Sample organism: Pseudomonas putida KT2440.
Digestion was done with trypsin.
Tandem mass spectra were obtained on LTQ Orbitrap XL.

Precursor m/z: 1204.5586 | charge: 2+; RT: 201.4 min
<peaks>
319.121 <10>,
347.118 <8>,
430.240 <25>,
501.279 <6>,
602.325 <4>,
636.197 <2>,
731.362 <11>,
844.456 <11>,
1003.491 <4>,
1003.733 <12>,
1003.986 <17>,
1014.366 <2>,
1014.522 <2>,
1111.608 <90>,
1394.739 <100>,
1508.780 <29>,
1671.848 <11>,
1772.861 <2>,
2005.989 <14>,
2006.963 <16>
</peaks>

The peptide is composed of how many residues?
The peptide has 21 residues.

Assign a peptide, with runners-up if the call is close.
C[+57.0215]WSSDTYNPWPGIIETAPASR (prob. 90%)

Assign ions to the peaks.
319.121 is a2, 347.118 is b2, 430.240 is y4, 501.279 is y5, 602.325 is y6, 636.197 is b5, 731.362 is y7, 844.456 is y8, 1014.366 is b8, 1111.608 is y11, 1394.739 is y13, 1508.780 is y14, 1671.848 is y15

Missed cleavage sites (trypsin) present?
The peptide contains none.